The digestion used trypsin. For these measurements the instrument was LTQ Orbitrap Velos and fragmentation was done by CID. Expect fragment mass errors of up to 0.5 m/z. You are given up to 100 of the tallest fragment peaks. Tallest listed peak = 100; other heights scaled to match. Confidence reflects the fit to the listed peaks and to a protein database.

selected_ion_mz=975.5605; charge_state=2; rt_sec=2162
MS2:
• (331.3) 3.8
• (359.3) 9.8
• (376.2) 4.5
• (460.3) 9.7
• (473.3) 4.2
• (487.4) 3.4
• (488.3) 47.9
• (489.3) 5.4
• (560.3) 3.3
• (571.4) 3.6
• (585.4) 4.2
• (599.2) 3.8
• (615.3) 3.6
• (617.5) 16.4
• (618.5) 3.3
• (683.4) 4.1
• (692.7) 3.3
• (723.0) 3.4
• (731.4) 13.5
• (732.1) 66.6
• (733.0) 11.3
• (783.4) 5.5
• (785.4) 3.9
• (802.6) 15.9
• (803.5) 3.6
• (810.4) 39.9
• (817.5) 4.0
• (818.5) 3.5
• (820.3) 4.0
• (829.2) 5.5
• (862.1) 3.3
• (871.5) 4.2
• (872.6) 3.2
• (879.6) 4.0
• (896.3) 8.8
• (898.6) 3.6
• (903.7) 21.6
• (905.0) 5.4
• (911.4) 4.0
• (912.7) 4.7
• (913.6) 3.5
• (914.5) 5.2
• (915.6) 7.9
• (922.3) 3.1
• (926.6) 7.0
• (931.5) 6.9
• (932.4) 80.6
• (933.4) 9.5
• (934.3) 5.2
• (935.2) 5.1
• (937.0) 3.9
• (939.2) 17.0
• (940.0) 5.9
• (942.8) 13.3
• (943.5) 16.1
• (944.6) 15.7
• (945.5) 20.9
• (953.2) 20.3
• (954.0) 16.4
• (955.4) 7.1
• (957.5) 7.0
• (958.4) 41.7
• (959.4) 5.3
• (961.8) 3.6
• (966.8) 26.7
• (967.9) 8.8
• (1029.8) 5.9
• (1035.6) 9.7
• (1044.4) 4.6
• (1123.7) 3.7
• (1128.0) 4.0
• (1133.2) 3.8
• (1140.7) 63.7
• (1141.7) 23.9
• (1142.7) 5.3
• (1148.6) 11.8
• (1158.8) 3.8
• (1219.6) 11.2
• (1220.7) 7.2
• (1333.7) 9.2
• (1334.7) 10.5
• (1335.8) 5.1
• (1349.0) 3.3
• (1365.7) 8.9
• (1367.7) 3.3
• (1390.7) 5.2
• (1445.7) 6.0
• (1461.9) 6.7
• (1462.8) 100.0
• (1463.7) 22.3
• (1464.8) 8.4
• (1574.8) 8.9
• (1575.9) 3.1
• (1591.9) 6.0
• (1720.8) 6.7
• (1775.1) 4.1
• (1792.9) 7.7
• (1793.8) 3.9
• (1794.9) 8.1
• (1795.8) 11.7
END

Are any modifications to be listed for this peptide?
Reportable modification: yes; a TMT 6/10/11-plex tag on the N-terminus and a TMT 6/10/11-plex tag on K14.

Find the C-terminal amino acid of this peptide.
Lysine, symbol K.

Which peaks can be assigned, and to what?
y1 +K(+229.16) = 376.2, y2 +L = 489.3, y3 +A = 560.3, y4 +G = 617.5, y5 +N = 731.4, y6 +A = 802.6, y7 +L = 915.6, y9 +PQ = 1140.7, y11 +PQ = 1365.7, y11(2+) = 683.4, y12 +P = 1462.8, y12(2+) = 732.1, y13 +E = 1591.9, b1 +(+229.16)-E = 359.3, b2 +E = 488.3, b5 +PPQ = 810.4, b8 +PQL = 1148.6, b9 +A = 1219.6, b10 +N = 1333.7, b11 +G = 1390.7, b13 +AL = 1574.8, y6-NH3 = 785.4, y9-NH3 = 1123.7, a1 = 331.3, a2 = 460.3, p-H2O(2+) = 966.8, y4 M+1 = 618.5, y6 M+1 = 803.5, y9 M+1 = 1141.7, b9 M+1 = 1220.7, y12 M+1 = 1463.7, b13 M+1 = 1575.9

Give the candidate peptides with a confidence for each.
1. (+229.16)-EEPPQPQLANGALK(+229.16): almost certain, 99%

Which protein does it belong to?
GEL complex subunit OPTI (Rab5if, Q9CQT9), residues 8 to 21.

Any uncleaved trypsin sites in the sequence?
No site was missed.